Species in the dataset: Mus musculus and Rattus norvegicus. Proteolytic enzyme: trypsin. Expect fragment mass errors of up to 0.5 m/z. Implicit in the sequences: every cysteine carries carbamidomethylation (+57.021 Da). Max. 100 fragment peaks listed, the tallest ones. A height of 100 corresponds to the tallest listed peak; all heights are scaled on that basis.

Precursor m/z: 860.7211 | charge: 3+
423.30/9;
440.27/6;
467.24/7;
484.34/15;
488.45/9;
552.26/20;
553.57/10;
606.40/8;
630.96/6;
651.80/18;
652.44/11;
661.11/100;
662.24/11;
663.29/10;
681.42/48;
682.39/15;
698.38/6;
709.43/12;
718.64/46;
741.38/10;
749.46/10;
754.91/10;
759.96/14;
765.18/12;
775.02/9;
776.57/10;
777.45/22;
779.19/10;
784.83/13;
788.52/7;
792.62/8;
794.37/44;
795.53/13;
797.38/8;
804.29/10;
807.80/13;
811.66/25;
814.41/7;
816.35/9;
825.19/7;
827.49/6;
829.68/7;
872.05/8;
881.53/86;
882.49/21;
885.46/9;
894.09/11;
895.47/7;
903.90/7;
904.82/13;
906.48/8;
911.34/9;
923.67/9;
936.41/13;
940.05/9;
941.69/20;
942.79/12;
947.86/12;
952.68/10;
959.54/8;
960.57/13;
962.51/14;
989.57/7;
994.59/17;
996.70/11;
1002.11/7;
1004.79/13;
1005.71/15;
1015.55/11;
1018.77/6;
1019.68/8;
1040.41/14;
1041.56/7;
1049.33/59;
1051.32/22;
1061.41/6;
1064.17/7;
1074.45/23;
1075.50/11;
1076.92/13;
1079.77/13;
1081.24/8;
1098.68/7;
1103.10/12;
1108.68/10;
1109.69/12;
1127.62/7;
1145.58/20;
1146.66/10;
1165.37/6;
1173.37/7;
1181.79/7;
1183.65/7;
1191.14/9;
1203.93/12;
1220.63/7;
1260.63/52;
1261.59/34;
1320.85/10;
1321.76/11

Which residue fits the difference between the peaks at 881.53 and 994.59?
Difference 113.06, in line with leucine or isoleucine (L/I) (residue mass 113.08).

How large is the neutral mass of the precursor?
With 1.00728 as the proton mass, (m/z − 1.00728) × 3 = 2579.141 Da.

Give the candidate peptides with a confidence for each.
1. AQQGVSSDWDADPDGGLSLEEFTR (confidence 99%)

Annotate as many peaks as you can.
y(3) at 423.30, b(5)-NH3 at 467.24, b(5) at 484.34, y(4) at 552.26, b(12)(2+) at 630.96, y(12)(2+) at 661.11, y(5) at 681.42, y(5) M+1 at 682.39, y(13)(2+) at 718.64, y(6)-NH3 at 777.45, y(15)(2+) at 811.66, y(7) at 881.53, y(7) M+1 at 882.49, b(18)(2+) at 894.09, y(16)-H2O(2+) at 895.47, b(9) at 959.54, y(8) at 994.59, y(18)(2+) at 1005.71, y(19)(2+) at 1049.33, b(10) at 1074.45, b(10) M+1 at 1075.50, b(21)(2+) at 1079.77, y(20)(2+) at 1098.68, y(10) at 1108.68, b(11) at 1145.58, b(11) M+1 at 1146.66, y(22)(2+) at 1191.14, b(12) at 1260.63, b(12) M+1 at 1261.59

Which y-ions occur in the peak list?
y3, y4, y5, y7, y8, y10, y12, y13, y15, y18, y19, y20 and y22.